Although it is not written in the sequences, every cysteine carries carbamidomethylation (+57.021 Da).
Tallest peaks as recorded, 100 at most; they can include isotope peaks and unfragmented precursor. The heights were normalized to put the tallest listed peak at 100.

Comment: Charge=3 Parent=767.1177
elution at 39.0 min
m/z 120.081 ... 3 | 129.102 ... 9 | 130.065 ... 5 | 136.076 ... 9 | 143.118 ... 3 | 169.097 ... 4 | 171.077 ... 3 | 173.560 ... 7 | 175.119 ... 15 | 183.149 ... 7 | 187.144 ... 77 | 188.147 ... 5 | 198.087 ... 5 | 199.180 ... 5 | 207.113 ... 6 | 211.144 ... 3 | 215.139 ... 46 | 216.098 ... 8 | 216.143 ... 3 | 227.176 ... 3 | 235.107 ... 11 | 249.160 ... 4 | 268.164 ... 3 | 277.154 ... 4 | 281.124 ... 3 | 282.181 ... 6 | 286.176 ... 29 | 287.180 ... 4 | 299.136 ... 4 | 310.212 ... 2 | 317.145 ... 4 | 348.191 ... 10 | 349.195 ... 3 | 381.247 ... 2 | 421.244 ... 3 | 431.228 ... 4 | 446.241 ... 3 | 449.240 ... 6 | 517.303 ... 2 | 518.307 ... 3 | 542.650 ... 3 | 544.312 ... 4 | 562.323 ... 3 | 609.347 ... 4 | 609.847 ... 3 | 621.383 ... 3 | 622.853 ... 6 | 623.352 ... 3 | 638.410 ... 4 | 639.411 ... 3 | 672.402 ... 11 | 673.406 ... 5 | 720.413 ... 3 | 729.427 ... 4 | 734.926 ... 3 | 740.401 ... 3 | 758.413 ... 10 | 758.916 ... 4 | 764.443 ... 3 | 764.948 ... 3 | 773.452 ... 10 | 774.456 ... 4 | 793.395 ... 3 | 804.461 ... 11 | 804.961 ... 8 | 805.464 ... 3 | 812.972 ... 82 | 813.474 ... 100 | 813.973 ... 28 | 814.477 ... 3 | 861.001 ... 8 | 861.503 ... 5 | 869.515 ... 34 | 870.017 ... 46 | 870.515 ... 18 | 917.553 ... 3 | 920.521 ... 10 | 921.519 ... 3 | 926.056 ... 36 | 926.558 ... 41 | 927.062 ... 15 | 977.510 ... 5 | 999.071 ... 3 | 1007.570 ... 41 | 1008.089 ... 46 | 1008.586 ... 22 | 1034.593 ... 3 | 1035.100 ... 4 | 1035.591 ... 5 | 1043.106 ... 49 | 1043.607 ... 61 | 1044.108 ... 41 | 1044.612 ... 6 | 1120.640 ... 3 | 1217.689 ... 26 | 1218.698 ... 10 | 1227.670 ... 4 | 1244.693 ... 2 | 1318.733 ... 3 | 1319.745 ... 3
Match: TLAYILPAIVHINNQPPIRR (good, 90%)
PTMs: none
Chemical formula: C106H175N31O26
Share of listed intensity explained: 75%
Backbone bonds with an ion: 9 of 19
Measured neutral mass: 2298.331 Da
Order not shown by the fragments: T1-L2, A8-V10, H11-Q15, P16-R19
Identified fragments:
* 175.119 = y_1
* 638.410 = y_5
* 1244.693 = y_10
* 622.853 = y_10++
* 764.443 = y_13++
* 812.972 = y_14++
* 869.515 = y_15++
* 926.056 = y_16++
* 1043.106 = y_18++
* 215.139 = b_2
* 286.176 = b_3
* 449.240 = b_4
* 562.323 = b_5
* 621.383 = y_5-NH3
* 1227.670 = y_10-NH3
* 720.413 = y_12-NH3++
* 804.461 = y_14-NH3++
* 861.001 = y_15-NH3++
* 999.071 = y_17-NH3++
* 1034.593 = y_18-NH3++
* 268.164 = b_3-H2O
* 431.228 = b_4-H2O
* 544.312 = b_5-H2O
* 187.144 = a_2
* 421.244 = a_4
* 169.097 = internal PA
* 183.149 = internal LP-CO
* 199.180 = internal IL-CO
* 207.113 = internal AY-CO
* 211.144 = internal LP
* 227.176 = internal IL
* 235.107 = internal AY
* 249.160 = internal YI-CO
* 277.154 = internal YI
* 282.181 = internal LPA
* 348.191 = internal LAY
* 381.247 = internal PAIV
* 518.307 = internal PAIVH
* 136.076 = imm(Y)
* 188.147 = a_2 iso1
* 216.143 = b_2 iso1
* 287.180 = b_3 iso1
* 349.195 = internal LAY iso1
* 623.352 = y_10++ iso1
* 639.411 = y_5 iso1
* 764.948 = y_13++ iso1
* 804.961 = y_14-NH3++ iso1
* 805.464 = y_14-NH3++ iso2
* 813.474 = y_14++ iso1
* 813.973 = y_14++ iso2
* 814.477 = y_14++ iso3
* 861.503 = y_15-NH3++ iso1
* 870.017 = y_15++ iso1
* 870.515 = y_15++ iso2
* 926.558 = y_16++ iso1
* 927.062 = y_16++ iso2
* 1035.100 = y_18-NH3++ iso1
* 1043.607 = y_18++ iso1
* 1044.108 = y_18++ iso2
* 1044.612 = y_18++ iso3

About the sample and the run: The proteins were cleaved with trypsin. Note that the instrument was Orbitrap Fusion.